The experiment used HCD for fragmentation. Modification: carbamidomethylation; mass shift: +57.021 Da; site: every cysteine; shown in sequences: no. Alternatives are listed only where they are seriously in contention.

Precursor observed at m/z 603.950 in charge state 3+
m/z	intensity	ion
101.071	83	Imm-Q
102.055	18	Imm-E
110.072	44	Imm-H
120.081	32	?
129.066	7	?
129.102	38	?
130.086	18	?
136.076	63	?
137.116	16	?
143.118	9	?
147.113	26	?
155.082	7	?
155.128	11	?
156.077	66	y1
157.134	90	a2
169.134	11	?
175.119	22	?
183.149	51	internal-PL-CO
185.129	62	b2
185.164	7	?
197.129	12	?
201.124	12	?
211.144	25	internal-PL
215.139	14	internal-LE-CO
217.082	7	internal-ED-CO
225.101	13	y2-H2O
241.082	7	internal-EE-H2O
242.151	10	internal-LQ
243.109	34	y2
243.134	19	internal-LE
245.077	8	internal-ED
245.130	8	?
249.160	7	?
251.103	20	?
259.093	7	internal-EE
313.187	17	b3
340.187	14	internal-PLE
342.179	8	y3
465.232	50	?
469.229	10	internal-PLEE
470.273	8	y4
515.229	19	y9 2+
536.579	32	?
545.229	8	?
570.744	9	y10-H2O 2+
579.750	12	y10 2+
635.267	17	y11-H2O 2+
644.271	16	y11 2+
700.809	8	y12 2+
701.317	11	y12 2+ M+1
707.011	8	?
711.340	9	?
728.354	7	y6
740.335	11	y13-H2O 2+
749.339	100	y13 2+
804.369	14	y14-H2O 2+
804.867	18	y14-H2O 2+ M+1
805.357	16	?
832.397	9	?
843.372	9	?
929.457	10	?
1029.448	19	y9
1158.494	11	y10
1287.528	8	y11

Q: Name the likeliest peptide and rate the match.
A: ALQPLEEGEDEEKVSH
Match probability: 90%
Next best: n/a

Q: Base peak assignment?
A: The ion y13 2+ gives the peak at m/z 749.339; it corresponds to the last 13 residues (PLEEGEDEEKVSH), charge 2+.

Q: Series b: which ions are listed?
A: b2 and b3.

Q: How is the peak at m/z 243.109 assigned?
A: m/z 243.109 corresponds to y2, i.e. the last 2 residues (SH), charge 1+.